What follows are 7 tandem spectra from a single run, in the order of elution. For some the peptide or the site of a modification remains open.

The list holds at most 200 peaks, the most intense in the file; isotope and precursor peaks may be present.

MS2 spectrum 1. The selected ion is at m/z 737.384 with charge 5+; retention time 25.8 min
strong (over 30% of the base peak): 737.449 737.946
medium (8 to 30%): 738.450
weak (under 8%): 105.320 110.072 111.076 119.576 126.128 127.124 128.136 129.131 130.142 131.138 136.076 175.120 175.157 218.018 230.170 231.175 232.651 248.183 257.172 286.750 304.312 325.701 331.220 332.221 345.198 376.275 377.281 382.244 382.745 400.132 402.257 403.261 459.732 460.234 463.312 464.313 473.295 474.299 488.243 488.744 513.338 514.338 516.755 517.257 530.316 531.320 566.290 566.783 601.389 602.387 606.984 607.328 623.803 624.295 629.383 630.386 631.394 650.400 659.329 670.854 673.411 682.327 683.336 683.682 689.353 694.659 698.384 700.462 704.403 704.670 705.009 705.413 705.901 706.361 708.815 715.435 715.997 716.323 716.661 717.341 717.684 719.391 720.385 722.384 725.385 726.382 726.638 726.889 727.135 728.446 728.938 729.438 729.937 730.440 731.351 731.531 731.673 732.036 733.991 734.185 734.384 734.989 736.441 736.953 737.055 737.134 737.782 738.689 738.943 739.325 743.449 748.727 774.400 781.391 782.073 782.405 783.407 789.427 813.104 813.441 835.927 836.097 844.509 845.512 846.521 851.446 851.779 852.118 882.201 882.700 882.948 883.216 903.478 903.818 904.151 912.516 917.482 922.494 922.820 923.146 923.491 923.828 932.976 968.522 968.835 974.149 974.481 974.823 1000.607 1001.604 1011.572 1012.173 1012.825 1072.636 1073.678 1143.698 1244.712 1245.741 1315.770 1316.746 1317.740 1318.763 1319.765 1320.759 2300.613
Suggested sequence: (+229.16)-N(+0.98)SSYVHGGVDASGK(+229.16)PQEAVYGQNDIHHK(+229.16) (prob. 0.99)
PTMs: a TMT 6/10/11-plex tag on the N-terminus, deamidation on N1, a TMT 6/10/11-plex tag on K14 and a TMT 6/10/11-plex tag on K28
Species: Rattus norvegicus
Observed mass: 3681.884 Da
Assigned peaks:
110.072: immonium H
781.391: b5
513.338: y2
376.275: y1
230.170: whole tag
130.142: tag reporter
128.136: tag reporter
131.138: tag reporter
459.732: b6 2+
129.131: tag reporter
126.128: tag reporter
127.124: tag reporter
922.494: y22 3+
851.446: y19 3+
851.779: y19 3+ isotope
974.481: b24 3+ isotope
733.991: precursor-NH3 5+
623.803: b10 2+
382.244: y4 2+
903.818: y21 3+ isotope
325.701: y3 2+
516.755: b8 2+
813.441: y18 3+ isotope
974.149: b24 3+
682.327: b4
734.185: precursor-NH3 5+ isotope
748.727: b18 3+
734.384: precursor-NH3 5+ 2nd isotope
903.478: y21 3+
813.104: y18 3+
488.243: b7 2+
460.234: b6 2+ isotope
514.338: y2 isotope
488.744: b7 2+ isotope
345.198: b1
974.823: b24 3+ 2nd isotope
566.290: b9 2+
932.976: y14 2+
852.118: y19 3+ 2nd isotope
659.329: b11 2+
517.257: b8 2+ isotope
720.385: y10 2+
136.076: immonium Y
650.400: y3
606.984: b14 3+
904.151: y21 3+ 2nd isotope
789.427: y17 3+
670.854: y9 2+
377.281: y1 isotope
836.097: b20 3+
382.745: y4 2+ isotope
257.172: y2 2+
111.076: immonium H isotope
231.175: whole tag isotope
731.351: b13 2+

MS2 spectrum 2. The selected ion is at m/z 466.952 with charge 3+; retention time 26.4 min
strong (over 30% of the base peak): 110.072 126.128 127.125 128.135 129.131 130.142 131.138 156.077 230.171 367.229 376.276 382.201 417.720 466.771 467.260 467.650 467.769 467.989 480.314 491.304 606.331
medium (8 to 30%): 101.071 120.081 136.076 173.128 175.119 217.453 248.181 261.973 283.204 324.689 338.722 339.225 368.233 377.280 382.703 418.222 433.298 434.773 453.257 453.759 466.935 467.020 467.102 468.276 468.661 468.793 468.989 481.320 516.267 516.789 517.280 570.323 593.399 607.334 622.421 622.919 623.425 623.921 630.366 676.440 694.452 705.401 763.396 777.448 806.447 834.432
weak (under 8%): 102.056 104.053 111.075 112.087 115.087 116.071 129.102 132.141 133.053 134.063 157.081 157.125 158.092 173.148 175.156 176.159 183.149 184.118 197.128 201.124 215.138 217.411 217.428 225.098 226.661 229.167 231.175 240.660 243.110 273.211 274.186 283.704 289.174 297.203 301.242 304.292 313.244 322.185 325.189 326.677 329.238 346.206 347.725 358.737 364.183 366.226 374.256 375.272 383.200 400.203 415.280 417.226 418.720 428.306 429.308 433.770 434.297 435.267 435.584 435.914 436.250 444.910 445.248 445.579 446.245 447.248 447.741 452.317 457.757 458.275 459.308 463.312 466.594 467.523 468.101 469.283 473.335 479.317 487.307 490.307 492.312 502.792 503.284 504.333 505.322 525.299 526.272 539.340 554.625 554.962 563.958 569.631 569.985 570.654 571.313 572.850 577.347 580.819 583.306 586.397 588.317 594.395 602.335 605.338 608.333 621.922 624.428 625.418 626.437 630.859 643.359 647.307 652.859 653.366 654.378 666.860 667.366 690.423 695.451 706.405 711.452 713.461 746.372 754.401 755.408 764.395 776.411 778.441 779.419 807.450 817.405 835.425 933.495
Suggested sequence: (+229.16)-HIITVDDK(+229.16) (prob. 0.99)
PTMs: a TMT 6/10/11-plex tag on the N-terminus and a TMT 6/10/11-plex tag on K8
Species: Rattus norvegicus
Observed mass: 1397.834 Da
Cleavage: one end was not made by the enzyme
Assigned peaks:
376.276: y1
230.171: whole tag
367.229: b1
130.142: tag reporter
606.331: y3
127.125: tag reporter
480.314: b2
131.138: tag reporter
128.135: tag reporter
129.131: tag reporter
126.128: tag reporter
110.072: immonium H
491.304: y2
338.722: b4-H2O 2+
806.447: y5
593.399: b3
607.334: y3 isotope
705.401: y4
377.280: y1 isotope
339.225: b4-H2O 2+ isotope
481.320: b2 isotope
676.440: b4-H2O
368.233: b1 isotope
694.452: b4
807.450: y5 isotope
347.725: b4 2+
492.312: y2 isotope
231.175: whole tag isotope
297.203: b3 2+
706.405: y4 isotope
588.317: y3-H2O
240.660: b2 2+
452.317: a2
111.075: immonium H isotope
608.333: y3 2nd isotope
503.284: b7-H2O 2+
184.118: b1 2+
132.141: tag reporter isotope
695.451: b4 isotope

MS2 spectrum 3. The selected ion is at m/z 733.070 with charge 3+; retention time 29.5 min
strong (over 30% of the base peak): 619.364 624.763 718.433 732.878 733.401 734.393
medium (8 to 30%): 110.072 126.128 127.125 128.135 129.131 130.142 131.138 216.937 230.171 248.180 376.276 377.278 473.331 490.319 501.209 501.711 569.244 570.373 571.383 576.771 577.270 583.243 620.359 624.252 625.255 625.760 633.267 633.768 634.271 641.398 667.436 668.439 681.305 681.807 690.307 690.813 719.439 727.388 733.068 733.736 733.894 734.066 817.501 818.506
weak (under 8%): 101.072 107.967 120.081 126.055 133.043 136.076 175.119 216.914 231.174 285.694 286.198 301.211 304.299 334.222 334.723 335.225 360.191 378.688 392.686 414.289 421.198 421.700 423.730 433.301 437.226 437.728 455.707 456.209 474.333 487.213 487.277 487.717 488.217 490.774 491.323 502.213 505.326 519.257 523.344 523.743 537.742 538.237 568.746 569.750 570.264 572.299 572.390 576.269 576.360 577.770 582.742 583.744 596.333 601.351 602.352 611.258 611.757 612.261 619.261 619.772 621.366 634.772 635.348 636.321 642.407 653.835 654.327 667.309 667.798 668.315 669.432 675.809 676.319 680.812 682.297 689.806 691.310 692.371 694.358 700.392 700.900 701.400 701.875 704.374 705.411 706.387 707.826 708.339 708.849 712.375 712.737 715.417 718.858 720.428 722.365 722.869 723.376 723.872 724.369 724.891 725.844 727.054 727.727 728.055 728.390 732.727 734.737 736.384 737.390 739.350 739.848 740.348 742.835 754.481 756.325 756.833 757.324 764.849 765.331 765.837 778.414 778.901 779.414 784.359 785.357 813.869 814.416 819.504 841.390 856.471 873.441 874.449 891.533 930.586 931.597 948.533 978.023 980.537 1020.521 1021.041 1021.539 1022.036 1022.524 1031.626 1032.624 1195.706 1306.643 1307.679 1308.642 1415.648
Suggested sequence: unassigned
Observed mass: 2196.188 Da

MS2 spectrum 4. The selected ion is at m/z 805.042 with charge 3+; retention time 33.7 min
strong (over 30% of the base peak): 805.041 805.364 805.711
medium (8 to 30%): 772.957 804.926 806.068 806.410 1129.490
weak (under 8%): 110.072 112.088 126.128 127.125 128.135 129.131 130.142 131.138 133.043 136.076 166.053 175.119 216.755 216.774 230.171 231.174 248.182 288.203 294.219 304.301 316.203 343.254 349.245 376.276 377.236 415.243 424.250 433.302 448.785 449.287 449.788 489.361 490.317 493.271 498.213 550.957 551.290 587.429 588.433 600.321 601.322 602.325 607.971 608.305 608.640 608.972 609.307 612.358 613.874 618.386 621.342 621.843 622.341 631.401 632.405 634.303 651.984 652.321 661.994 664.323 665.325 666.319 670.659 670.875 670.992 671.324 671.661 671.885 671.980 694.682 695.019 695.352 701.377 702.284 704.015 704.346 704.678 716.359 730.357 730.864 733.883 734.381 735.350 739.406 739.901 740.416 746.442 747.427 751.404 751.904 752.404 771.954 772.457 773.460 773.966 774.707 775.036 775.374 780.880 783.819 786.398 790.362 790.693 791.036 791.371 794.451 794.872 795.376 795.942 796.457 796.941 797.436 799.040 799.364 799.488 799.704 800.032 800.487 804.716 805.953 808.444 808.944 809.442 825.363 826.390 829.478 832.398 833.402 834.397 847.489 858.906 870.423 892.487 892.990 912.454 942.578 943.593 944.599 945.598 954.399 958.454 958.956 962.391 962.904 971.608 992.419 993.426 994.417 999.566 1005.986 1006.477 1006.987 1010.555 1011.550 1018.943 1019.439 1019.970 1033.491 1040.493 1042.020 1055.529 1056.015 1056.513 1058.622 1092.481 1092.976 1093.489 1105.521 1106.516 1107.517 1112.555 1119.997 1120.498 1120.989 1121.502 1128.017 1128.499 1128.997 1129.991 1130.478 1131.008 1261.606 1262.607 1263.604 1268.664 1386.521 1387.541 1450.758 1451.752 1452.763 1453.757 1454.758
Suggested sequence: (+229.16)-FIQQTYPSGGEEQAQYC(+57.02)R with a sodium ion in place of a proton (+21.982 Da); the site is not settled (prob. 0.75)
Observed mass: 2412.104 Da
Assigned peaks:
805.041: precursor 3+
130.142: tag reporter
230.171: whole tag
126.128: tag reporter
127.125: tag reporter
128.135: tag reporter
131.138: tag reporter
129.131: tag reporter
175.119: y1
799.704: precursor-NH3 3+ isotope
136.076: immonium Y
800.032: precursor-NH3 3+ 2nd isotope
799.364: precursor-NH3 3+
1019.439: y17 2+ isotope
1018.943: y17 2+
377.236: b1
799.040: precursor-H2O 3+
847.489: b5
618.386: b3
954.399: y7
133.043: immonium C(cam)
825.363: y6
490.317: b2
1386.521: y12-NH3
962.391: y16 2+
702.284: y12 2+
1010.555: b6
746.442: b4
349.245: a1
783.819: y13 2+
112.088: immonium R-NH3
829.478: b5-H2O
498.213: y3
231.174: whole tag isotope
1011.550: b6 isotope

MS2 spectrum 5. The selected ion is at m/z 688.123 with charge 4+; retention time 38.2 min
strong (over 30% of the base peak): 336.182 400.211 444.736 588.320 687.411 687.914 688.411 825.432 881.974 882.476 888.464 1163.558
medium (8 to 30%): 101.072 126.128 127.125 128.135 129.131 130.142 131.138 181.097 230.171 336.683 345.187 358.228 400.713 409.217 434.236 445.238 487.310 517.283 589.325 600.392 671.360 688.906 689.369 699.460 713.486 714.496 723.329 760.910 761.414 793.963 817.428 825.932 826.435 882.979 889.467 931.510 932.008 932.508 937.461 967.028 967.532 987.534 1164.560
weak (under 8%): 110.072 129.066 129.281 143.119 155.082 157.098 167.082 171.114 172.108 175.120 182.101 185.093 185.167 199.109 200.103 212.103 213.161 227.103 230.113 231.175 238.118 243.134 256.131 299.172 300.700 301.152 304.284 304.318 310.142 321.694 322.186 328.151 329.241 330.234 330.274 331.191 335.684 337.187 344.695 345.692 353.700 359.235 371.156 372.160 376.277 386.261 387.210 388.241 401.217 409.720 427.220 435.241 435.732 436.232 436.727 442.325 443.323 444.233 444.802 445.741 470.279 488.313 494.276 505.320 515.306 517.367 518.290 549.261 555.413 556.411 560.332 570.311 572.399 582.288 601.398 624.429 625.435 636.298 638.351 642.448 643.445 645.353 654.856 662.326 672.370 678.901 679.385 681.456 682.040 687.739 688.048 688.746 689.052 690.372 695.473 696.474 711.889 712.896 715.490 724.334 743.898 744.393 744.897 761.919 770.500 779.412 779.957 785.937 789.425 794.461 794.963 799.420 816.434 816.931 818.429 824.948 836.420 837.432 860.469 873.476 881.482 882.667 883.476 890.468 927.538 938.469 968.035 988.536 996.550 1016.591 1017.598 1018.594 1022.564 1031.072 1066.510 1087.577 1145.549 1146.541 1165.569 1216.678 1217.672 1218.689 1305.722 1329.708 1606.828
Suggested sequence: (+229.16)-ASEATQAVLEK(+229.16)PETLSSDASTR (prob. 0.99)
PTMs: a TMT 6/10/11-plex tag on the N-terminus and a TMT 6/10/11-plex tag on K11
Species: Rattus norvegicus
Observed mass: 2748.463 Da
Cleavage: one end was not made by the enzyme
Assigned peaks:
881.974: y14 2+
1163.558: y11
882.476: y14 2+ isotope
588.320: b4
825.432: y13 2+
888.464: b7
931.510: y15 2+
230.171: whole tag
825.932: y13 2+ isotope
1164.560: y11 isotope
932.008: y15 2+ isotope
600.392: LEK(+229.16) internal
434.236: y4
817.428: b6
760.910: y12 2+
882.979: y14 2+ 2nd isotope
517.283: b3
487.310: EK(+229.16) internal
967.028: y16 2+
723.329: y7
671.360: b5-H2O
967.532: y16 2+ isotope
101.072: immonium Q
889.467: b7 isotope
130.142: tag reporter
761.414: y12 2+ isotope
345.187: y3-H2O
131.138: tag reporter
129.131: tag reporter
932.508: y15 2+ 2nd isotope
127.125: tag reporter
937.461: y9
826.435: y13 2+ 2nd isotope
793.963: b11 2+
589.325: b4 isotope
987.534: b8
128.135: tag reporter
126.128: tag reporter
699.460: VLEK(+229.16) internal
212.103: TQ-H2O internal
794.461: b11 2+ isotope
883.476: y14 2+ 3rd isotope
230.113: TQ internal
818.429: b6 isotope
175.120: y1
816.434: y13-H2O 2+
1165.569: y11 2nd isotope
836.420: y8
636.298: y6
601.398: LEK(+229.16) internal isotope
968.035: y16 2+ 2nd isotope
582.288: y11 2+
761.919: y12 2+ 2nd isotope
518.290: b3 isotope
724.334: y7 isotope
199.109: PE-CO internal
938.469: y9 isotope
227.103: PE internal
435.241: y4 isotope
816.931: y13-H2O 2+ isotope
143.119: AV-CO internal
988.536: b8 isotope
243.134: LE internal
328.151: PET internal
1145.549: y11-H2O
488.313: EK(+229.16) internal isotope
549.261: y5
1066.510: y10
171.114: AV internal
794.963: b11 2+ 2nd isotope
570.311: b4-H2O
200.103: QA internal
299.172: QAV internal
388.241: b2
172.108: QA-CO internal
301.152: ATQ internal
231.175: whole tag isotope
890.468: b7 2nd isotope
860.469: a7
310.142: y6-NH3 2+
799.420: b6-H2O
213.161: VL internal
185.167: VL-CO internal

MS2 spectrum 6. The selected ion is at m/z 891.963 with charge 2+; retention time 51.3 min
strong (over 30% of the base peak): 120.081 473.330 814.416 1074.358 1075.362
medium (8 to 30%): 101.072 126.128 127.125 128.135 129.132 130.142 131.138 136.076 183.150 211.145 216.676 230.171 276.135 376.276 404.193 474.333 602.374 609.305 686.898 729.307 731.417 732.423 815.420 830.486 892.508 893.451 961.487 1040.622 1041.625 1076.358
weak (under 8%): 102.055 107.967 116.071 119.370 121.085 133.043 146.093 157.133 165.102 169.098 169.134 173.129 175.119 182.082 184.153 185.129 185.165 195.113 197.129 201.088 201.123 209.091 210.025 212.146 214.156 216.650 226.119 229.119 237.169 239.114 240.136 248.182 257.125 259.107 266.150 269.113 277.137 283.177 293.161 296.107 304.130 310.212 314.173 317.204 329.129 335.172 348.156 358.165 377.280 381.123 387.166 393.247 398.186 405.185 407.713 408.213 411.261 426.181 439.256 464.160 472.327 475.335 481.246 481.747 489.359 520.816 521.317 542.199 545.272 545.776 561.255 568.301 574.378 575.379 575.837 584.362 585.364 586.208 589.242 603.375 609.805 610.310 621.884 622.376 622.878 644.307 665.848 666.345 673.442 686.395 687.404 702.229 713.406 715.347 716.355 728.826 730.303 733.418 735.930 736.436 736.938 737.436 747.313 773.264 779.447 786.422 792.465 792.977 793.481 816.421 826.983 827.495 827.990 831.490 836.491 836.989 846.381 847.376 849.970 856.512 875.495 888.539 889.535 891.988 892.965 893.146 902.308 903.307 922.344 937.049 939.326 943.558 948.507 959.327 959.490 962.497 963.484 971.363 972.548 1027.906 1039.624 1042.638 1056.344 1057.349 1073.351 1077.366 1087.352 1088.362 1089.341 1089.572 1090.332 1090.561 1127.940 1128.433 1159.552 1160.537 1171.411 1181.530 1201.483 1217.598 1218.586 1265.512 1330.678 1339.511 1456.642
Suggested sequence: (+229.16)-SPDDAVFQQIALSY (prob. 0.85)
PTMs: a TMT 6/10/11-plex tag on the N-terminus
Species: Rattus norvegicus
Observed mass: 1781.911 Da
Cleavage: one end was not made by the enzyme
Assigned peaks:
814.416: b6
120.081: immonium F
128.135: tag reporter
127.125: tag reporter
230.171: whole tag
815.420: b6 isotope
130.142: tag reporter
961.487: b7
131.138: tag reporter
126.128: tag reporter
129.132: tag reporter
101.072: immonium Q
136.076: immonium Y
715.347: b5
962.497: b7 isotope
1217.598: b9
269.113: y2
644.307: b4
317.204: b1
716.355: b5 isotope
121.085: immonium F isotope
816.421: b6 2nd isotope
786.422: a6
1330.678: b10
182.082: y1

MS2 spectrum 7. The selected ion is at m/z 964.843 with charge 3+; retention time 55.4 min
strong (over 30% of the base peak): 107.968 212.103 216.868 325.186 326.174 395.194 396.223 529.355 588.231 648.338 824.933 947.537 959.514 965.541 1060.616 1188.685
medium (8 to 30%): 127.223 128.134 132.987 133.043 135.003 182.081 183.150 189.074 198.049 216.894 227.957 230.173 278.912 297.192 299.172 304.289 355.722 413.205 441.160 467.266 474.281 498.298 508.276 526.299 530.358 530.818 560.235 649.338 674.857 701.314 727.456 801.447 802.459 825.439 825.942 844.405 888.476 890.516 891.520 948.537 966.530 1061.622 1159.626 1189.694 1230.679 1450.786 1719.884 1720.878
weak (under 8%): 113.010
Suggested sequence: (+229.16)-LSVPTYGLQC(+57.02)TQAAPLDSIPNLAAY (prob. 0.90)
PTMs: a TMT 6/10/11-plex tag on the N-terminus and carbamidomethylation on C10
Species: Rattus norvegicus
Observed mass: 2891.507 Da
Cleavage: one end was not made by the enzyme
Assigned peaks:
529.355: b3
648.338: y6
947.537: b7
325.186: IPN internal
1188.685: b9
1060.616: b8
326.174: PLD internal
396.223: PNLA internal
727.456: b5
1719.884: b14
1061.622: b8 isotope
890.516: b6
413.205: PLDS internal
891.520: b6 isotope
649.338: y6 isotope
182.081: y1
948.537: b7 isotope
1189.694: b9 isotope
133.043: immonium C(cam)
1720.878: b14 isotope
299.172: GLQ internal
530.358: b3 isotope
128.134: tag reporter

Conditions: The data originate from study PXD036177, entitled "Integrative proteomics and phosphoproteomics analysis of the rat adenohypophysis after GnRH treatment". The sample was sourced from Rattus norvegicus. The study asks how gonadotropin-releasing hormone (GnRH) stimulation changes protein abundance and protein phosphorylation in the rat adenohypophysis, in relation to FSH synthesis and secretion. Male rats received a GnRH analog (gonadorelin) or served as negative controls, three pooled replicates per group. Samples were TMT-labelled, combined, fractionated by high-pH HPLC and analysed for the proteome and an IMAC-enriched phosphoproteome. Experimental condition: material: adenohypophysis; multiplexed conditions: negative control and GnRH (gonadorelin) treated. For digestion, trypsin was used. Instrument = Q Exactive HF; fragmentation = HCD.